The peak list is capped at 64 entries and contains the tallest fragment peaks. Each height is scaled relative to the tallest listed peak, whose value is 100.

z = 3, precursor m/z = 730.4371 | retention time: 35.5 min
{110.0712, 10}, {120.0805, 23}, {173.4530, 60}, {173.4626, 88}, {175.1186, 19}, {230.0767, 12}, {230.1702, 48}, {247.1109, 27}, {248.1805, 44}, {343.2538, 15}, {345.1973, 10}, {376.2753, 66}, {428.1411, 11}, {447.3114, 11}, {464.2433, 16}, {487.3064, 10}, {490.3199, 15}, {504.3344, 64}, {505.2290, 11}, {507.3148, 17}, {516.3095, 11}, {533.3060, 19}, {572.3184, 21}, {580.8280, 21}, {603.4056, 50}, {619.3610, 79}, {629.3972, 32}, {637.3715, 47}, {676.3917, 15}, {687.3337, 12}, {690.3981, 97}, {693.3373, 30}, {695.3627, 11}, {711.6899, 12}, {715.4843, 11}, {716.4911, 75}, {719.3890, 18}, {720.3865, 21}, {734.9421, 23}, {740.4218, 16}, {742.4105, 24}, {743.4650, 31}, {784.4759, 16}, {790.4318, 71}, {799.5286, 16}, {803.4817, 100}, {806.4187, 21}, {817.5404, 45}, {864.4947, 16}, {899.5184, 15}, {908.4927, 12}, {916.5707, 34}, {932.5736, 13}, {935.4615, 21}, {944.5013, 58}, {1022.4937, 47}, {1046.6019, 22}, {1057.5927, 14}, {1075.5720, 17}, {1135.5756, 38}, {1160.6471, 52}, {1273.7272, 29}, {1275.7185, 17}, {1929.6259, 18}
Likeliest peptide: [TMT6plex]-IFLLTN[Deamidated]NNLLLADQK[TMT6plex] 85%; else [TMT6plex]-IFLLTNN[Deamidated]NLLLADQK[TMT6plex] 15%
Mods: a TMT 6/10/11-plex tag on the N-terminus, deamidation on N6 and a TMT 6/10/11-plex tag on K15
Molecular formula: C95[13C]8H171N21[15N]2O28
Calculated monoisotopic mass: 2188.2873 Da
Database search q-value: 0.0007
Organism: Homo sapiens
Measured neutral mass: 2188.289 Da
Order taken from the database: none
Ions assigned (best match): 376.28 y1+; 504.33 y2+; 619.36 y3+; 690.40 y4+; 803.48 y5+; 916.57 y6+; 343.25 b1+; 490.32 b2+; 603.41 b3+; 716.49 b4+; 817.54 b5+; 932.57 b6+; 1046.60 b7+; 1160.65 b8+; 1273.73 b9+; 487.31 y2-NH3+; 799.53 b5-H2O+; 230.08 int(N[Deamidated]N); 120.08 imm(F); 230.17 whole tag

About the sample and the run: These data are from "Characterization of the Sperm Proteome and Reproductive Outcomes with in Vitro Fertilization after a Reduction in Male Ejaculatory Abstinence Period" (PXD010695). Sample organism: Homo sapiens. The sample: material: sperm from semen; clinical group: normal. The peptides come from proteins digested with trypsin. Precursors were fragmented using HCD; instrument: Orbitrap Fusion.